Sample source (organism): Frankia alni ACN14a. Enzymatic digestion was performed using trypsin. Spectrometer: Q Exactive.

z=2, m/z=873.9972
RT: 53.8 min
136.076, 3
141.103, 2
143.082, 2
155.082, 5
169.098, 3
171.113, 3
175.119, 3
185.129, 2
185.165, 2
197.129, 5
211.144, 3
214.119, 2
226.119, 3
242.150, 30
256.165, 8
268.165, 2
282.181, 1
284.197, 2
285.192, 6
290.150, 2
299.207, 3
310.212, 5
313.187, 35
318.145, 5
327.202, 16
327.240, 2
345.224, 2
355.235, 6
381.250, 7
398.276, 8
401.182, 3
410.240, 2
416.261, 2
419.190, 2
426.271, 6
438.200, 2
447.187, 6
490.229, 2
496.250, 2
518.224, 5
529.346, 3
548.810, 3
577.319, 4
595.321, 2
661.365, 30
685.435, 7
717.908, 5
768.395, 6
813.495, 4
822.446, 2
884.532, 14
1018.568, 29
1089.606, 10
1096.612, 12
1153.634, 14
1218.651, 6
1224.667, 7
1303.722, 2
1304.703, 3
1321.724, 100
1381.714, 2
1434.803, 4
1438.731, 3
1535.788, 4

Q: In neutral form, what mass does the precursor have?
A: With 1.00728 as the proton mass, (m/z − 1.00728) × 2 = 1745.980 Da.

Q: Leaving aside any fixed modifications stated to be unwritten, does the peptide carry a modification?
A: No modifications to list.

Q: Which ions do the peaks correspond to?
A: 1321.724 = y14 | 313.187 = b4 | 661.365 = y14²⁺ | 242.150 = b3 | 884.532 = y9 | 1153.634 = y12 | 1096.612 = y11 | 256.165 = int LAA | 398.276 = a5 | 685.435 = y7 | 381.250 = int VALP | 1224.667 = y13 | 355.235 = int AVAL | 285.192 = a4 | 426.271 = b5 | 1218.651 = b14 | 155.082 = int GP | 717.908 = y15²⁺ | 813.495 = y8 | 577.319 = y12²⁺ | 1434.803 = y15 | 175.119 = y1 | 169.098 = int PA | 529.346 = y5 | 226.119 = int PAG | 211.144 = int LP | 1304.703 = y14-NH3 | 171.113 = int AV | 548.810 = y11²⁺ | 185.129 = int AL | 416.261 = y4 | 438.200 = int PAGPD | 141.103 = int PA-CO | 1303.722 = y14-H2O | 143.082 = b2 | 345.224 = y3 | 284.197 = int VAL | 282.181 = int ALP

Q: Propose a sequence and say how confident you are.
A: AAVALPAGPDAQGVLAAVR [near certain]

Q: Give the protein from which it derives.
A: L-cysteine:1D-myo-inositol 2-amino-2-deoxy-alpha-D-glucopyranoside ligase (mshC, Q0RLV2), residues 313 to 331.